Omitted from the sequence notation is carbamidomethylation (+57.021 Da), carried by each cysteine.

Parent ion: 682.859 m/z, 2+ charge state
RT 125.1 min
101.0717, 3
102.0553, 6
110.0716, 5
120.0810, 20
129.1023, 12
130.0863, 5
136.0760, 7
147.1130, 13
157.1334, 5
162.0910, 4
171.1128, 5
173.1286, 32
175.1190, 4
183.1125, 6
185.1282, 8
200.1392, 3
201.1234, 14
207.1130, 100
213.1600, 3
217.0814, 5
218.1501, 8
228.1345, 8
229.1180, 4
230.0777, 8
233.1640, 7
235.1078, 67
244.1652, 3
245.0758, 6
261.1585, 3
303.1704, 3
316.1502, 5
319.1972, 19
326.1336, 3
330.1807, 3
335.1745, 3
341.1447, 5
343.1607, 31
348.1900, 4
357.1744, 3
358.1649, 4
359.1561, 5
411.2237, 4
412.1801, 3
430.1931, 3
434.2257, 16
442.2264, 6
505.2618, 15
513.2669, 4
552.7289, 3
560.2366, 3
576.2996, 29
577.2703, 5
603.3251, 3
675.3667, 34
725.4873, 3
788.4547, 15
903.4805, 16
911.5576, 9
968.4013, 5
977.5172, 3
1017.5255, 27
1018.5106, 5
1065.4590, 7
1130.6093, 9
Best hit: SFINDIVAADTAK
Confidence: 99%
Modifications: none
Chemical formula: C60H97N15O21
Bond coverage: 11 of 12
From protein: Chitinase-like protein C25A8.4 (cht-3, Q18143)
Protein positions: 502-514
Precursor neutral mass: 1363.703 Da
Order not shown by the fragments: S1-F2
Ion assignments: imm F 120.0810, y1-H2O 129.1023, y1-NH3 130.0863, y1 147.1130, internal-VA 171.1128, y2-H2O 200.1392, y2-NH3 201.1234, a2 207.1130, internal-IV 213.1600, internal-DT 217.0814, y2 218.1501, internal-IN 228.1345, internal-DI 229.1180, internal-ND 230.0777, internal-FI-CO 233.1640, b2 235.1078, internal-FI 261.1585, y3 319.1972, b3-H2O 330.1807, internal-IND 343.1607, b3 348.1900, internal-VAAD 357.1744, internal-AADT 359.1561, y4 434.2257, y5 505.2618, b5-NH3 560.2366, y6 576.2996, y7 675.3667, y8 788.4547, y9 903.4805, y10 1017.5255, y11 1130.6093

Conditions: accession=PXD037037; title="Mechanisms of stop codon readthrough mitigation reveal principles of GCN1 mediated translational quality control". The study covers Caenorhabditis elegans and Homo sapiens. Enzyme: trypsin. Acquired on Q Exactive HF with HCD.